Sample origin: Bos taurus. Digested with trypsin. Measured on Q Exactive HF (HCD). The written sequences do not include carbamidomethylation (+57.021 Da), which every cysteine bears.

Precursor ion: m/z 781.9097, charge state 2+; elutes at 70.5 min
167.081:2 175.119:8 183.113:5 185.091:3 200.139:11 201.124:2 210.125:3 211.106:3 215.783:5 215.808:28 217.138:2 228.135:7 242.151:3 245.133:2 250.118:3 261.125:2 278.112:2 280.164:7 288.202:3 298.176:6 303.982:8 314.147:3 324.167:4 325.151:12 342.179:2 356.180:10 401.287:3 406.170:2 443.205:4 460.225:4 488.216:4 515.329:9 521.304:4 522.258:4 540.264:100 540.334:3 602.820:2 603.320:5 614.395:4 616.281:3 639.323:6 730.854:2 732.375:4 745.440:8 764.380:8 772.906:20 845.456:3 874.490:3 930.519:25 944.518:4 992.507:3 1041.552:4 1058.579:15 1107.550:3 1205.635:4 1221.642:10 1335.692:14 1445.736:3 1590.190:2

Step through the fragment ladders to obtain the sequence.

Precursor (2+) at m/z 781.9097: neutral mass 1561.805 Da.

y series | from C-terminus | start H2O + H+ (19.018):
y1 175.119: +156.101 = R
y2 288.202: +113.083 = L/I
y3 401.287: +113.085 = L/I
y4 515.329: +114.042 = N
y5 614.395: +99.066 = V
y6 745.440: +131.045 = M
y8 930.519: +185.079 = maybe A + N, or G + Q; order not shown
y9 1058.579: +128.060 = Q
y10 1221.642: +163.063 = Y
y11 1335.692: +114.050 = N
Step from the last y ion to MH+: 227.12 = maybe A + R, or L/I + N, or Q + V; order not shown

With a proton (1.007) as the starting point, the b ladder from the N-terminus reads:
b2 228.135: +227.128 = maybe A + R, or L/I + N, or Q + V; order not shown
b3 342.179: +114.044 = N

From these steps alone: (227.128 Da)NYQ(185.079 Da)MVNLLR. L = Leu or Ile.

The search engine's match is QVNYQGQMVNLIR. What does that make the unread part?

QV weighs 227.127, for the gap of 227.128.
GQ weighs 185.080, for the gap of 185.079.
Calculated mass 1561.803 Da; observed 1561.805 Da.

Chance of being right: 99%
Assignments:
y8	930.519
precursor-H2O++	772.906
y9	1058.579
y11	1335.692
b3-NH3	325.151
a2	200.139
y10	1221.642
y4	515.329
y6	745.440
y1	175.119
b2	228.135
b3-H2O	324.167
y5	614.395
y9-NH3	1041.552
b4-NH3	488.216
y3	401.287
y2	288.202
int. QGQ	314.147
b2-H2O	210.125
b2-NH3	211.106
b3	342.179
int. NYQ	406.170